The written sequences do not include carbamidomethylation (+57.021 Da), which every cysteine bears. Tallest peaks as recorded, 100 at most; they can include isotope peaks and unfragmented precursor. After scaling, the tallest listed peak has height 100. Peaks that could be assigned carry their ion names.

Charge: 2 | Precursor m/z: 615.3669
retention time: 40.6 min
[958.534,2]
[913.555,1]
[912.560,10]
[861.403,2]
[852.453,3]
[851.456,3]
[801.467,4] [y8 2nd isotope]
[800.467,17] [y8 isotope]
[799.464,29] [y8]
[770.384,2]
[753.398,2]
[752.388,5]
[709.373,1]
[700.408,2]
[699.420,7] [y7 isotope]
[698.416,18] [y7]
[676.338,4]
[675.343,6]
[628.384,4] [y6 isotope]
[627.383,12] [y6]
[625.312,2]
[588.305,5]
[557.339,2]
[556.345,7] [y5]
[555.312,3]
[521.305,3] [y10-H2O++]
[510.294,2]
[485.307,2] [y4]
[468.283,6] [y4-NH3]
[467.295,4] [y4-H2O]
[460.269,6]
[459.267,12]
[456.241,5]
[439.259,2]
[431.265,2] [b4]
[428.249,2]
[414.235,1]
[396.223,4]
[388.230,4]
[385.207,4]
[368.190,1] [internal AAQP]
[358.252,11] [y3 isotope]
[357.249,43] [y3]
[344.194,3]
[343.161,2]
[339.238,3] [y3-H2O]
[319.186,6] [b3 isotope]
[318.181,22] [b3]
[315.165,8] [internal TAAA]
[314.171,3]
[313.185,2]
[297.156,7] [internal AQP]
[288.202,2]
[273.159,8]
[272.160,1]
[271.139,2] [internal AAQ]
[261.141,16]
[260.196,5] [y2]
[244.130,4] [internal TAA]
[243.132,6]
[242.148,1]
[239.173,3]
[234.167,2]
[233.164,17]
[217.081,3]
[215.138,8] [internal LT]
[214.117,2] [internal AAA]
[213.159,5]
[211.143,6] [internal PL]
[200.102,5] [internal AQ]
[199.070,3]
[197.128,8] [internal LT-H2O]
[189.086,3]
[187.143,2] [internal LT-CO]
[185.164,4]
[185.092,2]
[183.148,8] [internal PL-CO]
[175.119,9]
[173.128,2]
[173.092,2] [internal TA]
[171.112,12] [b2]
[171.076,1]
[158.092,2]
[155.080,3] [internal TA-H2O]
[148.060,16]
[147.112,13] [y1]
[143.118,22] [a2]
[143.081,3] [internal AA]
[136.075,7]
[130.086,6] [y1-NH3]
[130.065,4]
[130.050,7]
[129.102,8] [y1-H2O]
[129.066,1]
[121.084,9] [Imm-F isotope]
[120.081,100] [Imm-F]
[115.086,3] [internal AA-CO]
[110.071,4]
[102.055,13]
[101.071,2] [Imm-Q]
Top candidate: GLFLTAAAQPLK [0.99]
Calculated monoisotopic mass: 1228.7180 Da; Error: +1.0 ppm; Matched intensity: 65%; Source protein: Triokinase/FMN cyclase (TKFC, Q3LXA3); Residues: 452-463

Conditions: Sample species: Homo sapiens. Cells lysed in 8 M urea with iodoacetamide, sequential Lys-C/trypsin in-solution digestion, C18 Sep-Pak cleanup, 24 reversed-phase peptide fractions, LC-MS/MS on Q Exactive, Mascot search against Swiss-Prot. Experimental condition: run type: fraction series; strain: HCCLM3; material: cells; health: hepatocellular carcinoma; method: Q Exactive, data-dependent LC-MS/MS. Fragmentation technique: HCD.